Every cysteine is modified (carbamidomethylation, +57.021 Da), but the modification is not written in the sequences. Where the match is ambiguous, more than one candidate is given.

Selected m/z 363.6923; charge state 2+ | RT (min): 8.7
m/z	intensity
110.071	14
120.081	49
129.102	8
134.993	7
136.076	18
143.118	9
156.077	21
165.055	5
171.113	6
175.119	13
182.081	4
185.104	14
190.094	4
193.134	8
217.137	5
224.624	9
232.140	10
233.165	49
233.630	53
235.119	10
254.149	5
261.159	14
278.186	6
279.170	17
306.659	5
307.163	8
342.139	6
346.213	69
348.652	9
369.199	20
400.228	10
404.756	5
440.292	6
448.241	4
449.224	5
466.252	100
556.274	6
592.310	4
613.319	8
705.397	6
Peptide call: not identified
Neutral mass: 725.370 Da

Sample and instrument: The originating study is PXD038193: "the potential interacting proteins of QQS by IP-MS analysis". This sample is of Arabidopsis thaliana origin. The digestion used trypsin. Spectra were acquired by HCD fragmentation; the instrument was LTQ.